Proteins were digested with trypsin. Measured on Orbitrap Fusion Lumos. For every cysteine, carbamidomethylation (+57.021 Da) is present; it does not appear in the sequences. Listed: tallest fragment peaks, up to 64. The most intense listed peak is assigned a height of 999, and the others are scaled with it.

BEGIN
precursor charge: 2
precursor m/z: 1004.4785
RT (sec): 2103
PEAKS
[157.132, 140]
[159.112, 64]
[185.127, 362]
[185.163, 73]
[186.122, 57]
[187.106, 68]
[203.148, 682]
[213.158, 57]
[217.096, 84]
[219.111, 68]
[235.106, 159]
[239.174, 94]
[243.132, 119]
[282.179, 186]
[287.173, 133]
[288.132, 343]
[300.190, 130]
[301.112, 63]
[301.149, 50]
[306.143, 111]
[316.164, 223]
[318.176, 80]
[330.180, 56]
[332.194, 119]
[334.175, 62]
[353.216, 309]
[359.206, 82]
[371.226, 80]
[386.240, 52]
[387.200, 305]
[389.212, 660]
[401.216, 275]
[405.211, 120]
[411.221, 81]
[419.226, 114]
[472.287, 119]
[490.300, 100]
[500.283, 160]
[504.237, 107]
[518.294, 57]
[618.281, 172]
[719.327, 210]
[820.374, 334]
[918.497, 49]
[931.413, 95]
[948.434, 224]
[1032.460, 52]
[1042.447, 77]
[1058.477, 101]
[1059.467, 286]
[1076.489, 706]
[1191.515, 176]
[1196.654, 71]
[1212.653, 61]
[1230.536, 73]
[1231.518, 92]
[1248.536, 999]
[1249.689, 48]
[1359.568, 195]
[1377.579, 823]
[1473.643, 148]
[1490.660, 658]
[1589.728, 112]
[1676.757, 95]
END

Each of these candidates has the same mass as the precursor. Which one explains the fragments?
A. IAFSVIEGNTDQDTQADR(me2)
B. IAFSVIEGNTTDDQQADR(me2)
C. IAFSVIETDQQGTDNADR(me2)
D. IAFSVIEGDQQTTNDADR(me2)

The answer is D.

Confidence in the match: strong, 90%
Explained peaks: 157.132 is a2 | 159.112 is internal-SV-CO | 185.127 is b2 | 185.163 is internal-VI-CO | 186.122 is y1-NH3 | 187.106 is internal-SV | 203.148 is y1 | 213.158 is internal-VI | 217.096 is internal-FS-H2O | 219.111 is internal-AF | 235.106 is internal-FS | 243.132 is internal-IE | 282.179 is internal-SVI-H2O | 288.132 is internal-AFS-H2O | 300.190 is internal-SVI | 301.112 is internal-GDQ | 301.149 is y2-NH3 | 306.143 is internal-AFS | 316.164 is internal-FSV-H2O | 318.176 is y2 | 332.194 is b3 | 334.175 is internal-FSV | 389.212 is y3 | 401.216 is b4-H2O | 405.211 is internal-AFSV | 419.226 is b4 | 490.300 is a5 | 500.283 is b5-H2O | 504.237 is y4 | 518.294 is b5 | 618.281 is y5 | 719.327 is y6 | 820.374 is y7 | 931.413 is y8-NH3 | 948.434 is y8 | 1058.477 is y9-H2O | 1059.467 is y9-NH3 | 1076.489 is y9 | 1191.515 is y10 | 1230.536 is y11-H2O | 1231.518 is y11-NH3 | 1248.536 is y11 | 1359.568 is y12-H2O | 1377.579 is y12 | 1473.643 is y13-NH3 | 1490.660 is y13 | 1589.728 is y14 | 1676.757 is y15